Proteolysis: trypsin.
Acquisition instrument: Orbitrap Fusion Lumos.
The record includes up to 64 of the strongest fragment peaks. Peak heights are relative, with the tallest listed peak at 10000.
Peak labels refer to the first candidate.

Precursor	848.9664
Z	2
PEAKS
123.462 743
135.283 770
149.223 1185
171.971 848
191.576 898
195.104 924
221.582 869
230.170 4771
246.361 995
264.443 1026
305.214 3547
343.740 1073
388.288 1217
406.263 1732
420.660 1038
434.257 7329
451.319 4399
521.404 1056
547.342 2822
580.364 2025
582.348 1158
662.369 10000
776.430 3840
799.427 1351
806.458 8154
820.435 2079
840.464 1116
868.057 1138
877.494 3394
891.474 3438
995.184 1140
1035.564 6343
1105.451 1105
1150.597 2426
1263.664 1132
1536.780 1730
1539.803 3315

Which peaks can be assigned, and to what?
intact tag 305.214
a1 406.263
b1 434.257
y1 451.319
b2 547.342
y2 580.364
b3 662.369
y4 806.458
b5 820.435
y5 877.494
b6 891.474
y7 1035.564
y8 1150.597
y9 1263.664

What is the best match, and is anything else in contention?
[TMTpro]-ELN[Deamidated]GTAPEEK[TMTpro]
Posterior probability: 0.99
Competing matches: -

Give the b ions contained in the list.
b1, b2, b3, b5 and b6.